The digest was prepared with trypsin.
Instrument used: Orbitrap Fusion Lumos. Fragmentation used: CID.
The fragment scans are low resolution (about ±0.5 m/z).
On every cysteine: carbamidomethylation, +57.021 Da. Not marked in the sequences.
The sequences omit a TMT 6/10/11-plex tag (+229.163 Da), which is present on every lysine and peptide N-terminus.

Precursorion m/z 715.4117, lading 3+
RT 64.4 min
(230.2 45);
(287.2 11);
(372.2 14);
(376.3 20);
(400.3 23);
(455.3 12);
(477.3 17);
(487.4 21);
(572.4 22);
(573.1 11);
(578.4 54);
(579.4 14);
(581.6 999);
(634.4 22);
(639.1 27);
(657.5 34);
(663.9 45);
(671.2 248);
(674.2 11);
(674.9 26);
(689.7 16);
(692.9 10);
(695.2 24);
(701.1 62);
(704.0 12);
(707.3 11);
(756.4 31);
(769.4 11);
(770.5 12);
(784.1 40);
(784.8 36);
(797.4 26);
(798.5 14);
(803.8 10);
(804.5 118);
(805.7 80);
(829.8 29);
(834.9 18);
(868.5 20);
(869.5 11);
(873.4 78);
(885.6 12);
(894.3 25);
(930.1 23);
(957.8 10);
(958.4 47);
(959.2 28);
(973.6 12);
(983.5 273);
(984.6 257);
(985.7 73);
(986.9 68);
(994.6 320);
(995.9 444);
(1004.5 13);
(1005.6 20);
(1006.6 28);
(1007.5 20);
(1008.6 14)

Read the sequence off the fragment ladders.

The neutral mass calculated from the precursor m/z 715.4117 and charge 3+ is 2143.213 Da.

y series read C-terminus first; origin at water plus a proton (19.018):
y1 376.3: +357.3 = K(+229.16)
y3 578.4: +202.1 = tentatively A + M, or D + S, or T + T, order unknown
y5 804.5: +226.1 = tentatively E + P, or L/I + L/I, order unknown
From the last y ion up to MH+: 1339.7 = residues left unassigned

b ladder, starting at 1.007 for a proton, read from the N-terminus:
b2 400.3: +399.3 = tentatively A + V, or G + L/I, after taking off the terminal +229.16, order unknown
b3 487.4: +87.1 = S
b4 634.4: +147.0 = F
b5 797.4: +163.0 = Y
b6 868.5: +71.1 = A
b7 983.5: +115.0 = D

The complement of y 804.5 lies 357.2 from b 983.5: K(+229.16)

Combined: <gap 399.3>SFYADK<gap 226.1><gap 202.1>K. These steps give only the mass of each gap.

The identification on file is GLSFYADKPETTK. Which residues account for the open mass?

Gap 399.3 -> [TMT6plex]-GL (399.268)
Gap 226.1 -> PE (226.095)
Gap 202.1 -> TT (202.095)
The peptide's calculated mass is 2143.213 Da.

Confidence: high
Peak assignments: y6++ at 581.6, b7+ at 983.5, b8++ at 671.2, y5+ at 804.5, y3+ at 578.4, b10++ at 784.1, y7++ at 639.1, b5+ at 797.4, b2+ at 400.3, b4+ at 634.4, b3+ at 487.4, b6+ at 868.5, y1+ at 376.3, y3+ isotope at 579.4, b5+ isotope at 798.5, b6+ isotope at 869.5